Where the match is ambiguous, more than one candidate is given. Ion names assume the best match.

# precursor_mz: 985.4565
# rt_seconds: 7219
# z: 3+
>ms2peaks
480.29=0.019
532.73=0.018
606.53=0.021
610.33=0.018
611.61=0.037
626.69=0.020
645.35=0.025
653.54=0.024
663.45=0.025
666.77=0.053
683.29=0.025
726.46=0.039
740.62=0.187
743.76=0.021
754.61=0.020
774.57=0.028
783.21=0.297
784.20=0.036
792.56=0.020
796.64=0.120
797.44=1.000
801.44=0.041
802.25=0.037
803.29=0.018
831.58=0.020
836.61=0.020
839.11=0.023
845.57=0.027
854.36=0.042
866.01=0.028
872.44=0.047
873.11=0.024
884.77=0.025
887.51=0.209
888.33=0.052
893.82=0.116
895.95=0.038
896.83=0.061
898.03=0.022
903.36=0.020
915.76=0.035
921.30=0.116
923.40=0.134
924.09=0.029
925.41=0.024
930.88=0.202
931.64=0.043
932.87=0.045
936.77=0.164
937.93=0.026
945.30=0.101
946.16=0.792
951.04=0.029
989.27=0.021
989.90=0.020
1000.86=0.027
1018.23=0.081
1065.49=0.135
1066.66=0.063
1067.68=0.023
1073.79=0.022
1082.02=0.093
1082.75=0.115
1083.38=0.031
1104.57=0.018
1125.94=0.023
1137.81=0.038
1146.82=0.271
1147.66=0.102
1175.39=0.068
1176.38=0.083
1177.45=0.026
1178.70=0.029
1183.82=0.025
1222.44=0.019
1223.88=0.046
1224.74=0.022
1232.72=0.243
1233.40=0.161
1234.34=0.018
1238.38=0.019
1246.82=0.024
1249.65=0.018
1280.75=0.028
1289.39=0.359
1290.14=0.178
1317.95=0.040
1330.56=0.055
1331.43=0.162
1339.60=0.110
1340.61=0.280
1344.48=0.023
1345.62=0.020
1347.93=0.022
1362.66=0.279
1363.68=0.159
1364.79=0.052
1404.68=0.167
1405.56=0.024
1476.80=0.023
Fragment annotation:
- 645.35: y6-H2O
- 663.45: y6
- 740.62: b12++
- 801.44: b7
- 845.57: b14++
- 893.82: b24+++
- 895.95: b15++
- 921.30: y8
- 936.77: b25+++ or b16-H2O++
- 989.27: b17++
- 1065.49: y10
- 1066.66: y10 M+1
- 1082.02: b19++
- 1146.82: b20++
- 1176.38: b10
- 1177.45: b10 M+1
- 1232.72: b22++
- 1289.39: b23++
- 1339.60: b24++
- 1362.66: y13
Peptide call: IDDADRDLFDRFLPTVSGEEGDLTEE, almost certain
Chemical formula: C126H192N32O50
Monoisotopic mass: 2953.3465 Da
Precursor mass error: +0.4 ppm
Matched intensity: 28%
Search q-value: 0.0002
From protein: Uncharacterized protein C13G1.09 (SPBC13G1.09, O60071)
Residues: 127-152
Organism: Schizosaccharomyces pombe
Measured neutral mass: 2953.348 Da

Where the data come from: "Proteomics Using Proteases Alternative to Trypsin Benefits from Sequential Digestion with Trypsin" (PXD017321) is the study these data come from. Taxon: Schizosaccharomyces pombe OY26. These are CID spectra acquired on LTQ Orbitrap Elite. Low-resolution MS/MS; allow 0.5 m/z on fragment masses.